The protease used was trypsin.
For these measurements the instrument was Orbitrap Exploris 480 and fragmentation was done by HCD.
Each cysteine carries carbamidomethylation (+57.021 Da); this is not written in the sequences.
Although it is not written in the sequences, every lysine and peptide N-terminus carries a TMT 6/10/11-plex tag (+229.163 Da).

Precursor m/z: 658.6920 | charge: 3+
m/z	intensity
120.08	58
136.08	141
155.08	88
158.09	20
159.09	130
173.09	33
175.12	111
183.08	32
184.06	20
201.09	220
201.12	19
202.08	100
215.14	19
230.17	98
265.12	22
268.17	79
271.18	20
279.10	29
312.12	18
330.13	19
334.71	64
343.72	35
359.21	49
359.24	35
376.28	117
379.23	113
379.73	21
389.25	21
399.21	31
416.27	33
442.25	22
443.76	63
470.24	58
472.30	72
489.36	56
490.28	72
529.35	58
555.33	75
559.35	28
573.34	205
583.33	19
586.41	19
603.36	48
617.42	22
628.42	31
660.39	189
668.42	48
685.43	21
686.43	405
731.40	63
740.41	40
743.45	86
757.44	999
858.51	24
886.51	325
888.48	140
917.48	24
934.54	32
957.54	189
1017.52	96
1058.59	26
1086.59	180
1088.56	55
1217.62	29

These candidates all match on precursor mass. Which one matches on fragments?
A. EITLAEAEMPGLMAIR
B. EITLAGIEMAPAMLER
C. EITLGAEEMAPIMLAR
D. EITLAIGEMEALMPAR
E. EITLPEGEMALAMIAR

EITLAEAEMPGLMAIR, option A.

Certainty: secure, 99%
Assigned peaks: y7 = 757.44, b4 = 686.43, b6 = 886.51, int. AE = 201.09, b3 = 573.34, y6 = 660.39, b7 = 957.54, b8 = 1086.59, y8 = 888.48, y7++ = 379.23, y1 = 175.12, whole tag = 230.17, y9 = 1017.52, int. PG = 155.08, int. PGL = 268.17, b3-H2O = 555.33, b2 = 472.30, y4 = 490.28, int. PGLMA = 470.24, y10 = 1088.56, b1 = 359.21, y5 = 603.36, b4-H2O = 668.42, y7-NH3 = 740.41, y3 = 359.24, int. AE-CO = 173.09, int. AE-H2O = 183.08, int. MPGL = 399.21, b9 = 1217.62, a8 = 1058.59, a6 = 858.51, y2-NH3 = 271.18, y1-NH3 = 158.09, int. EAE = 330.13, int. PGLMAI = 583.33, int. IT = 215.14, int. EAE-H2O = 312.12